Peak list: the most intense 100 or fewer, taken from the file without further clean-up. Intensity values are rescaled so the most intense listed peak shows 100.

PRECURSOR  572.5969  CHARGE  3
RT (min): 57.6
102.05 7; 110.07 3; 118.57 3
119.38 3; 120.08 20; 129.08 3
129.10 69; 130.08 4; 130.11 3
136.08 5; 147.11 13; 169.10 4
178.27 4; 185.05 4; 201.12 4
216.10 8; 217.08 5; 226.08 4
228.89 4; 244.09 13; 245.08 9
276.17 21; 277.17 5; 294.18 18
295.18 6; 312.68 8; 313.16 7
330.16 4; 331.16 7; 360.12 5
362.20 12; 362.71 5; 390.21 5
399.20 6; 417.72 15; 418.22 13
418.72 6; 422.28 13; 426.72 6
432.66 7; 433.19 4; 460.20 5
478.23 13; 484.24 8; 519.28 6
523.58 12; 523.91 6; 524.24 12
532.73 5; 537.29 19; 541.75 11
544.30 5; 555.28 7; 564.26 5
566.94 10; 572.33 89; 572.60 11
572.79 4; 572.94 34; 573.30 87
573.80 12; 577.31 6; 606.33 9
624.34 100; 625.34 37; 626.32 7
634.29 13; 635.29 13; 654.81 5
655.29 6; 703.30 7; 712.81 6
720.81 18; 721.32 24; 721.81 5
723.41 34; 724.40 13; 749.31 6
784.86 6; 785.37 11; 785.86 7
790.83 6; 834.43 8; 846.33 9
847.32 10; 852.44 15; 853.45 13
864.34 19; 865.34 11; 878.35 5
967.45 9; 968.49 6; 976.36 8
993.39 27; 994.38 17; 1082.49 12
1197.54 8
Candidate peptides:
  FKNEDN[Deamidated]DEVSDKFK - secure
Elemental formula: C74H110N18O29
Calculated mass: 1714.7686 Da
Share of listed intensity explained: 61%
Bonds covered: 12 of 13
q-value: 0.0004
Neutral mass: 1714.769 Da
Order taken from the database: S10-D11
Matched peaks: 102.05 is imm E, 120.08 is imm F, 129.10 is y1-18, 130.08 is y1-17, 130.11 is y1-18 isotope, 147.11 is y1, 216.10 is int. NE-28, 217.08 is int. ED-28, 244.09 is int. NE, 245.08 is int. ED, 276.17 is b2, 277.17 is b2 isotope, 294.18 is y2, 295.18 is y2 isotope, 312.68 is y5^2, 362.20 is y6^2, 362.71 is y6^2 isotope, 390.21 is b3, 417.72 is y7-18^2, 418.22 is y7-18^2 isotope, 422.28 is y3, 426.72 is y7^2, 432.66 is b7^2, 478.23 is int. SDKF, 484.24 is y8^2, 523.58 is y13^3, 523.91 is y13^3 isotope, 541.75 is y9^2, 572.60 is precursor^3, 606.33 is y5-18, 624.34 is y5, 625.34 is y5 isotope, 634.29 is b5, 655.29 is y11-17^2, 703.30 is b12-17^2, 720.81 is y12^2, 721.32 is a6, 723.41 is y6, 749.31 is b6, 784.86 is y13^2, 834.43 is y7-18, 846.33 is b7-18, 847.32 is b7-17, 852.44 is y7, 853.45 is y7 isotope, 864.34 is b7, 865.34 is b7 isotope, 976.36 is b8-17, 993.39 is b8, 994.38 is b8 isotope, 1082.49 is y9, 1197.54 is y10

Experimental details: Sample conditions: organism: Saccharomyces cerevisiae. Digestion was done with trypsin. MS/MS fragmentation: HCD.